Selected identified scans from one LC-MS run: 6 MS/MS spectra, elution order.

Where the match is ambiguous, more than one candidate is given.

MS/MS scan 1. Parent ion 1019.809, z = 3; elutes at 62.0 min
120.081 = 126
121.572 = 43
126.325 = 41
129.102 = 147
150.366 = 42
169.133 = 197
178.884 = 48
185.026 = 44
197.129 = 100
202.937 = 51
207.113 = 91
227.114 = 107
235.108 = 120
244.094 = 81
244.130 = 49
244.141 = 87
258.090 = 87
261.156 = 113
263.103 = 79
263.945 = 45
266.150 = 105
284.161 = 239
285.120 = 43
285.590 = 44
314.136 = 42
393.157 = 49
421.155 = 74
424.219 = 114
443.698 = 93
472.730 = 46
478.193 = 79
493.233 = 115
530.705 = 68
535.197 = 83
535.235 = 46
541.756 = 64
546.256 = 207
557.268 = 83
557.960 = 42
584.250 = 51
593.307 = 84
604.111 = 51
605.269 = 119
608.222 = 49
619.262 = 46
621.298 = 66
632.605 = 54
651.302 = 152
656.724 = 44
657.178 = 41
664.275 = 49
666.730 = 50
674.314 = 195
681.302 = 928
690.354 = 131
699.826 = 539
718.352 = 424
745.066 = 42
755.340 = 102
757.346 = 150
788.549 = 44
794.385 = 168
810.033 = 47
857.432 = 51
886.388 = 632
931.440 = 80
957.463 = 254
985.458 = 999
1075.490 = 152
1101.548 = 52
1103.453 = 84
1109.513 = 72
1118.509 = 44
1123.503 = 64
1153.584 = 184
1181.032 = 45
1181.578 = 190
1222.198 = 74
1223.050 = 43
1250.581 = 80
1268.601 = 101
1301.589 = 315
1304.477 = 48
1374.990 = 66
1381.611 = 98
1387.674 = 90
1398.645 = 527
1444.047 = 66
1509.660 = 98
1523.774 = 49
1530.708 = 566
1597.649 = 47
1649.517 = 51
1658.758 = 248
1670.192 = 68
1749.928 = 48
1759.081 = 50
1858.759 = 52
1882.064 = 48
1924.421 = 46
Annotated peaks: 985.458 -> b9; 681.302 -> y5; 886.388 -> b8; 1530.708 -> b14; 699.826 -> y12++; 1398.645 -> y12; 1301.589 -> y11; 957.463 -> a9; 1658.758 -> b15; 284.161 -> int. PVS; 546.256 -> int. PVSFD; 169.133 -> int. VP-CO; 674.314 -> int. PVSFDQ; 1181.578 -> b11; 1153.584 -> a11; 794.385 -> y6; 651.302 -> y11++; 1075.490 -> y9; 757.346 -> b7; 129.102 -> y1-H2O; 120.081 -> Imm-F; 235.108 -> int. SF; 605.269 -> int. PPEGSH; 493.233 -> b9++; 424.219 -> y3; 261.156 -> y2; 227.114 -> b2-NH3; 266.150 -> int. PVS-H2O; 755.340 -> y13-NH3++; 1268.601 -> b12; 197.129 -> int. VP; 1509.660 -> y13-NH3; 1381.611 -> y12-NH3; 443.698 -> b8++; 207.113 -> int. SF-CO; 258.090 -> int. PC(+57.02); 244.141 -> b2; 535.197 -> int. PC(+57.02)YN; 557.268 -> b5; 244.094 -> int. DQ; 931.440 -> y7; 1250.581 -> y22++; 263.103 -> int. FD; 478.193 -> int. SFDQ; 421.155 -> int. PC(+57.02)Y; 621.298 -> int. PEGSHL; 1123.503 -> b21-NH3++; 541.756 -> b10++; 584.250 -> y4; 664.275 -> y5-NH3; 244.130 -> y2-NH3; 314.136 -> int. PSE
Proposed sequence: SRPSEAEEVPVSFDQPPEGSHLPC(+57.02)YNK picked at isotope +1
ID confidence: 0.90
Competing matches: none in contention
Molecular formula: C132H198N36O46S; Calculated monoisotopic mass: 3055.3982 Da; Protein: CapZ-interacting protein (RCSD1, Q6JBY9); Position in protein: 132-158; Precursor neutral mass: 3056.405 Da (M+1 peak)

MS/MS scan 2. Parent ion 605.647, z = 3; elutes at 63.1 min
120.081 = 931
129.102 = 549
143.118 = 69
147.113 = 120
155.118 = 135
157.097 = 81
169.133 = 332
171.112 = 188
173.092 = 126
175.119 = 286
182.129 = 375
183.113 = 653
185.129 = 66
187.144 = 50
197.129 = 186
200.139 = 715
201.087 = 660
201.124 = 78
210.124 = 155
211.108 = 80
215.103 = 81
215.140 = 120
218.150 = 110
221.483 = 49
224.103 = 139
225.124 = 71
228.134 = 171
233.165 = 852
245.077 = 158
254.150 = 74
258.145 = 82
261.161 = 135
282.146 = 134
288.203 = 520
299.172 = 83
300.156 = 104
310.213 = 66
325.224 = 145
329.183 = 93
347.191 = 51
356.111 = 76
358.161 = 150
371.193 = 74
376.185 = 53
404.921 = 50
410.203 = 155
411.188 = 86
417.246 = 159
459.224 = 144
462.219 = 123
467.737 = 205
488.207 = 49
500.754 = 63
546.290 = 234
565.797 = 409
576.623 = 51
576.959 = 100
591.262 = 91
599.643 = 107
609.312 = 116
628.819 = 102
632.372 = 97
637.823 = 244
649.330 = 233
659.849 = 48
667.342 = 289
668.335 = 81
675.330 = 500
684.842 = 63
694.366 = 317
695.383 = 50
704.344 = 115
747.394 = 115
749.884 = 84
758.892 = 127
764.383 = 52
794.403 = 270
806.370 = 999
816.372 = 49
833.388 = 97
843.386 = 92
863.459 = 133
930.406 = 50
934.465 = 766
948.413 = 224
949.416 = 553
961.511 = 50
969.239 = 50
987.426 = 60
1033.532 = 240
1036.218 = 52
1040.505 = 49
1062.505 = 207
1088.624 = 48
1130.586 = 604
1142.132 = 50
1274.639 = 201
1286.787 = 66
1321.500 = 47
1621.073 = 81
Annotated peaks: 806.370 -> y6; 934.465 -> y7; 200.139 -> a2; 201.087 -> int. AE; 1130.586 -> y9; 288.203 -> y2; 675.330 -> y5; 565.797 -> y9++; 169.133 -> int. PV-CO; 694.366 -> y12++; 667.342 -> b7-H2O; 175.119 -> y1; 794.403 -> y14++; 637.823 -> y11++; 1033.532 -> y8; 546.290 -> y4; 467.737 -> y7++; 1274.639 -> y11; 171.112 -> int. VA; 197.129 -> int. PV; 228.134 -> b2; 417.246 -> y3; 210.124 -> b2-H2O; 410.203 -> b4-H2O; 325.224 -> int. PVK; 459.224 -> y7-NH3++; 282.146 -> b3-NH3; 863.459 -> b9-H2O; 758.892 -> y13++; 173.092 -> int. AE-CO; 609.312 -> y10++; 599.643 -> parent-H2O+++; 300.156 -> int. VAE; 628.819 -> y11-H2O++; 411.188 -> b4-NH3; 749.884 -> y13-H2O++; 299.172 -> b3; 258.145 -> int. LGS; 211.108 -> b2-NH3; 371.193 -> int. AELG; 143.118 -> int. VA-CO
Proposed sequence: QVAELGSPVKMEEEIR
ID confidence: 0.99
Competing matches: none in contention
Molecular formula: C77H131N21O27S; Calculated monoisotopic mass: 1813.9244 Da; Protein: Spondin-1 (SPON1, Q9HCB6); Position in protein: 258-273; Precursor neutral mass: 1813.919 Da

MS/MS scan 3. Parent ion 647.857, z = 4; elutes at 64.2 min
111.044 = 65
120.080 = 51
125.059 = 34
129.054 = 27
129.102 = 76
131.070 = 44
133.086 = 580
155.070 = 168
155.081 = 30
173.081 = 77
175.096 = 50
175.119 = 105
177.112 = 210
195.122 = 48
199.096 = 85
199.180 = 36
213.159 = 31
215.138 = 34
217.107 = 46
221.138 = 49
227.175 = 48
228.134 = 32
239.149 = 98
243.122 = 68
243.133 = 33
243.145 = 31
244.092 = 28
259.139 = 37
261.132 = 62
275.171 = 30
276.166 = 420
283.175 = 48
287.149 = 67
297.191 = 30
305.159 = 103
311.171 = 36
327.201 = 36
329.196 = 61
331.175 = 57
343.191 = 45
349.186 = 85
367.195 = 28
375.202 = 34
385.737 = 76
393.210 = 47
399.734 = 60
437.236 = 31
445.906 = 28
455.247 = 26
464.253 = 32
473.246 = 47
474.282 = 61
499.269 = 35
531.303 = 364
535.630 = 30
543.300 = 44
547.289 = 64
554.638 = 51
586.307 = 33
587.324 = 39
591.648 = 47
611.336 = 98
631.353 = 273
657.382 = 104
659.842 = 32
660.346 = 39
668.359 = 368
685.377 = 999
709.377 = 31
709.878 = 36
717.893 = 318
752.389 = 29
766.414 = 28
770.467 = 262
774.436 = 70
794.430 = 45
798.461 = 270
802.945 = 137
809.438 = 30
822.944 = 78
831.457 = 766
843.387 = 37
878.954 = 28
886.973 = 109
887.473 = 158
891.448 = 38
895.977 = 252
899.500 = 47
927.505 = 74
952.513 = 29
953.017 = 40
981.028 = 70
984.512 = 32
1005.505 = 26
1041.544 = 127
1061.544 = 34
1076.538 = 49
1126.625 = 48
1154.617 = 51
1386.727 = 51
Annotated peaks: 685.377 -> b7; 831.457 -> y15++; 276.166 -> y2; 668.359 -> y11++; 531.303 -> b5; 717.893 -> y12++; 798.461 -> b8; 770.467 -> a8; 895.977 -> y16++; 887.473 -> y16-NH3++; 802.945 -> y14++; 1041.544 -> b11; 886.973 -> y16-H2O++; 175.119 -> y1; 657.382 -> a7; 239.149 -> b2-NH3; 611.336 -> y10++; 822.944 -> y15-NH3++; 927.505 -> b9; 774.436 -> y13++; 981.028 -> y18++; 547.289 -> y9++; 474.282 -> b4; 399.734 -> b8++; 1154.617 -> b12; 554.638 -> y15+++; 120.080 -> b2-NH3++; 1076.538 -> y9-NH3; 794.430 -> y14-NH3++; 343.191 -> b7++; 953.017 -> y17++ isotope; 660.346 -> y11-NH3++ isotope; 259.139 -> y2-NH3; 709.878 -> y12-NH3++ isotope; 327.201 -> int. LVN; 215.138 -> int. LE-CO; 243.133 -> int. LE; 659.842 -> y11-NH3++; 464.253 -> b9++; 228.134 -> int. GGL; 709.377 -> y12-NH3++; 213.159 -> int. LV; 243.145 -> int. NK; 155.081 -> int. GP; 535.630 -> y14+++; 752.389 -> y6; 952.513 -> y17++; 244.092 -> int. EGG; 445.906 -> y11+++; 455.247 -> b9-H2O++; 1005.505 -> y8-NH3
Proposed sequence: VRAFGPGLEGGLVNKANRFTVETR
ID confidence: 0.99
Competing matches: none in contention
Molecular formula: C114H186N36O33; Calculated monoisotopic mass: 2587.3983 Da; Protein: Filamin-C (FLNC, Q14315); Position in protein: 1353-1376; Precursor neutral mass: 2587.399 Da

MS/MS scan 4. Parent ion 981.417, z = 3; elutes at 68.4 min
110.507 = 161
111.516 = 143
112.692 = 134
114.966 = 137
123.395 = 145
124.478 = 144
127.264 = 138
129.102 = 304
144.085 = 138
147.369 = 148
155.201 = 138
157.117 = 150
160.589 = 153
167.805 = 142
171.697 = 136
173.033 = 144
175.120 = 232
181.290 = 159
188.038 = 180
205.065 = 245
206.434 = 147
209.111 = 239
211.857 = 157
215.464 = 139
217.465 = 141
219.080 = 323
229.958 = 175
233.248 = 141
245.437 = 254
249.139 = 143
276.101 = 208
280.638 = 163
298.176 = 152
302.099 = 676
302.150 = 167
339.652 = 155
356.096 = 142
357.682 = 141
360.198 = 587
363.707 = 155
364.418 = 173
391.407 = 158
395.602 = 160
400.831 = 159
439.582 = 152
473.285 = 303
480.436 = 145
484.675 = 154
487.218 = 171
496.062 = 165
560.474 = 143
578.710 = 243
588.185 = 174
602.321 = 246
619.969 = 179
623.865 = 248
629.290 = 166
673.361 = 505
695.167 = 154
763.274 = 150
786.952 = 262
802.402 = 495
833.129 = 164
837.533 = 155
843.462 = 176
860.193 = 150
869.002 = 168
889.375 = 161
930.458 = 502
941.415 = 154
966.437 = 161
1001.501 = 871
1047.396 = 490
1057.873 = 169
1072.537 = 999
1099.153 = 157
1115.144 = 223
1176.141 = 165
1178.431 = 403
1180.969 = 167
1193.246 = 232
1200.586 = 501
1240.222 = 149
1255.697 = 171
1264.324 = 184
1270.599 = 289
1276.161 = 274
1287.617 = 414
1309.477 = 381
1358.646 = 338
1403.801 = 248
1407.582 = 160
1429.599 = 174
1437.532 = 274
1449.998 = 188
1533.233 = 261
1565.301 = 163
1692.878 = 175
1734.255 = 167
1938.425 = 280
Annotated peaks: 1072.537 -> y10; 1001.501 -> y9; 302.099 -> int. DDA; 360.198 -> y3; 673.361 -> y6; 930.458 -> y8; 1200.586 -> y11; 802.402 -> y7; 1047.396 -> b9; 1287.617 -> y12; 1178.431 -> b10; 1309.477 -> b11; 1358.646 -> y13; 473.285 -> y4; 1270.599 -> y12-NH3; 1437.532 -> b13; 602.321 -> y5; 175.120 -> y1; 276.101 -> int. AGM(+15.99); 487.218 -> b4; 1407.582 -> y26++
Proposed sequence: KQDDADQDMMMAGM(+15.99)ASQAAQEAEINAR
ID confidence: 0.98
Competing matches: none in contention
Molecular formula: C114H188N36O47S4; Calculated monoisotopic mass: 2941.2310 Da; Protein: Laminin subunit gamma-1 (LAMC1, P11047); Position in protein: 1478-1504; Precursor neutral mass: 2941.229 Da

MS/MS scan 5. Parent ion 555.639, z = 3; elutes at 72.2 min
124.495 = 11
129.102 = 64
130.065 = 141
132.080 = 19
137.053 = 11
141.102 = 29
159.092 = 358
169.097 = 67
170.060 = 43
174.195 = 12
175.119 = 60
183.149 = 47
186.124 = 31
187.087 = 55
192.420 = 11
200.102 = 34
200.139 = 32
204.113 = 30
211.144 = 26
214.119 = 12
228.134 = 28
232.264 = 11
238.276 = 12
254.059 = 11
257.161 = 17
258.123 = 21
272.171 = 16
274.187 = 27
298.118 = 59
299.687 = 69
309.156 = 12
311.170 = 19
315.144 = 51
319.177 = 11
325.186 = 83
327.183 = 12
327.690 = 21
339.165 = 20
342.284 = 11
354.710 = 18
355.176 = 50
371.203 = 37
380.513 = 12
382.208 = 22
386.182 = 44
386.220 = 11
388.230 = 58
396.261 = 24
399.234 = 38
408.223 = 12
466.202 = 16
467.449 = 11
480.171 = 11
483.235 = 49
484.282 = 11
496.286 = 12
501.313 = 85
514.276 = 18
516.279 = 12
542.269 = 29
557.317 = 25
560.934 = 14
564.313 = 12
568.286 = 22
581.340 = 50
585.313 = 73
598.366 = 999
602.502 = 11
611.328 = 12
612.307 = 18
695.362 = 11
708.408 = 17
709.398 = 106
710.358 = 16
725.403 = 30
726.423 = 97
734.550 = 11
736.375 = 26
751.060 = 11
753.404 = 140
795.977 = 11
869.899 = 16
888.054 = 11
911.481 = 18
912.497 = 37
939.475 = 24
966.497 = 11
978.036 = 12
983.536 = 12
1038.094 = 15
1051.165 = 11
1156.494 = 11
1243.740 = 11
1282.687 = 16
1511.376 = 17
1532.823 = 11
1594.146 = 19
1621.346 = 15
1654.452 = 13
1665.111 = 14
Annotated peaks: 598.366 -> y5; 159.092 -> Imm-W; 753.404 -> b7; 709.398 -> y6-NH3; 726.423 -> y6; 501.313 -> y4; 325.186 -> int. PLN; 585.313 -> b5; 299.687 -> y5++; 169.097 -> int. PA; 175.119 -> y1; 388.230 -> y3; 315.144 -> int. QW; 355.176 -> int. WPA; 581.340 -> y5-NH3; 483.235 -> int. AQWP; 183.149 -> int. PL-CO; 386.182 -> int. AQW; 399.234 -> b4; 912.497 -> y7; 371.203 -> y3-NH3; 200.102 -> int. AQ; 200.139 -> b2; 186.124 -> int. NV-CO; 141.102 -> int. PA-CO; 228.134 -> int. LN; 274.187 -> y2; 211.144 -> int. PL; 736.375 -> b7-NH3; 557.317 -> a5; 939.475 -> b8; 382.208 -> b4-NH3; 568.286 -> b5-NH3; 258.123 -> int. AW; 514.276 -> int. KAQW; 911.481 -> a8; 257.161 -> y2-NH3; 214.119 -> int. NV; 983.536 -> y8; 484.282 -> y4-NH3
Proposed sequence: AKAQWPAWQPLNVR
ID confidence: 0.99
Competing matches: none in contention
Molecular formula: C78H117N23O18; Calculated monoisotopic mass: 1663.8947 Da; Protein: Spondin-1 (SPON1, Q9HCB6); Position in protein: 285-298; Precursor neutral mass: 1663.895 Da

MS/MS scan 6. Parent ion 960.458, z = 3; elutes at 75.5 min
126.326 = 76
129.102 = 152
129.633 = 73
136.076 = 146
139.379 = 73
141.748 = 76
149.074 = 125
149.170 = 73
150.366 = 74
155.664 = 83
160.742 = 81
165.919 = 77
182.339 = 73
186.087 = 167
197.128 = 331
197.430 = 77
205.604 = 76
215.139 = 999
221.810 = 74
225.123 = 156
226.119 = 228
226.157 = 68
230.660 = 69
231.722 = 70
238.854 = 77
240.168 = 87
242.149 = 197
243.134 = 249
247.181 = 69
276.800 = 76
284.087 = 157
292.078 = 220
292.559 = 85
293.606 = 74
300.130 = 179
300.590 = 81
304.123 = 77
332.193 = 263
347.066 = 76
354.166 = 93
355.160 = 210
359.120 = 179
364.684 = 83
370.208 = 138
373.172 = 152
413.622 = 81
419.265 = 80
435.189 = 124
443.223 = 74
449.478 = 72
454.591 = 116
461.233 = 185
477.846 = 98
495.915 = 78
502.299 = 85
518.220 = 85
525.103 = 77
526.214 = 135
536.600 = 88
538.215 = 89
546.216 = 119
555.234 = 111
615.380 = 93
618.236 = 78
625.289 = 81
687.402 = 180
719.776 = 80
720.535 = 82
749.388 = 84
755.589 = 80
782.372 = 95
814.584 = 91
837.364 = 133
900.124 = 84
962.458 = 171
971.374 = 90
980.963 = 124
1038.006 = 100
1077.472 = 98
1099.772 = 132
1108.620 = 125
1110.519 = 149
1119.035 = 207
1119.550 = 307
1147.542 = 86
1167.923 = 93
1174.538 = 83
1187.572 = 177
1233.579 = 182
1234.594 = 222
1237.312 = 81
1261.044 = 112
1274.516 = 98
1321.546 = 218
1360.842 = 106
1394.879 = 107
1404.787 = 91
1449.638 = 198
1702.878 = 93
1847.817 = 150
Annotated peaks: 215.139 -> a2; 332.193 -> y3; 243.134 -> b2; 1321.546 -> y11; 355.160 -> int. KDE-H2O; 1119.035 -> y19++; 1449.638 -> y12; 461.233 -> y4; 687.402 -> y6; 300.130 -> int. NGQ; 962.458 -> y8; 225.123 -> b2-H2O; 373.172 -> int. KDE; 129.102 -> y1-H2O; 1847.817 -> y16; 1110.519 -> y19-NH3++; 136.076 -> Imm-Y; 526.214 -> b5-H2O; 435.189 -> int. N(+0.98)GVY; 980.963 -> y17++; 1077.472 -> y9; 354.166 -> b3-H2O; 625.289 -> b6-H2O; 443.223 -> y4-H2O
Proposed sequence: EIEN(+0.98)GVYLINGQVKDEDC(+57.02)DLLEGQK
ID confidence: 0.90
Competing matches: none in contention
Molecular formula: C122H195N31O47S; Calculated monoisotopic mass: 2878.3542 Da; Protein: Protein odr-4 homolog (ODR4, Q5SWX8); Position in protein: 214-238; Precursor neutral mass: 2878.352 Da

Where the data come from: The sample was sourced from Homo sapiens. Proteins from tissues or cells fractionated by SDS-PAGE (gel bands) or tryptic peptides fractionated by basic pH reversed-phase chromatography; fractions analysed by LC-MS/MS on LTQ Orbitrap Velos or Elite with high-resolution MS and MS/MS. Peptides were generated by digestion with trypsin. The data were collected using HCD fragmentation.